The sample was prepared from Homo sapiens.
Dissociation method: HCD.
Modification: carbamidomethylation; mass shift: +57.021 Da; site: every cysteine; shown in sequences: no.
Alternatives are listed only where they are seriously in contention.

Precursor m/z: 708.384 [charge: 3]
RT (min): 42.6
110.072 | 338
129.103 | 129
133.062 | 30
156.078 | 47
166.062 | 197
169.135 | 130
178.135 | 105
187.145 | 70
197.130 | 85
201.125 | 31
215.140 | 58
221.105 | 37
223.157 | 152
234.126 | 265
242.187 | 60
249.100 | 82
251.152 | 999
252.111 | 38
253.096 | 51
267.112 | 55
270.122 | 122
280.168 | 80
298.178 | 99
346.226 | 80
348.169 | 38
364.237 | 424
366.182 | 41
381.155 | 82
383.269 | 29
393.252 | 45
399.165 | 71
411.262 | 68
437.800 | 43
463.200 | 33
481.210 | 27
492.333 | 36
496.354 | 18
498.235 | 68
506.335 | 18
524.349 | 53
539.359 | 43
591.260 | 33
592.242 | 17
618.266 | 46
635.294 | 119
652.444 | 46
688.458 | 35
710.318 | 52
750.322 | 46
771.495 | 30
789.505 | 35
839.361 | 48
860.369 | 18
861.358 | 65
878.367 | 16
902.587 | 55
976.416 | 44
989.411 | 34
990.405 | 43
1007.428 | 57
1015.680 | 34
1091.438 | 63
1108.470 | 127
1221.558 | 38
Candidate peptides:
* IHLKPVTLLTEQDHVEHN, 99%
Elemental formula: C94H151N27O29
Matched intensity: 77%
Bonds covered: 14 of 17
Protein match: Acetyl-coenzyme A thioesterase (ACOT12, Q8WYK0)
Residues whose order the peaks leave open: I1-H2, P5-V6, E11-Q12
Labelled peaks: 110.072 -> H immonium | 133.062 -> y1 | 169.135 -> int. PV-CO | 187.145 -> int. TL-CO | 197.130 -> int. PV | 201.125 -> int. VT | 215.140 -> int. TL | 223.157 -> a2 | 242.187 -> int. LK | 249.100 -> int. EH-H2O | 251.152 -> b2 | 252.111 -> y2-H2O | 253.096 -> y2-NH3 | 267.112 -> int. EH | 270.122 -> y2 | 280.168 -> int. PVT-H2O | 298.178 -> int. PVT | 346.226 -> b3-H2O | 348.169 -> int. HVE-H2O | 364.237 -> b3 | 366.182 -> int. HVE | 381.155 -> y3-H2O | 399.165 -> y3 | 411.262 -> int. PVTL | 481.210 -> y4-NH3 | 492.333 -> b4 | 498.235 -> y4 | 524.349 -> int. PVTLL | 618.266 -> y5-NH3 | 635.294 -> y5 | 688.458 -> b6 | 750.322 -> y6 | 771.495 -> b7-H2O | 789.505 -> b7 | 860.369 -> y7-H2O | 861.358 -> y7-NH3 | 902.587 -> b8 | 989.411 -> y8-H2O | 990.405 -> y8-NH3 | 1007.428 -> y8 | 1015.680 -> b9 | 1091.438 -> y9-NH3 | 1108.470 -> y9 | 1221.558 -> y10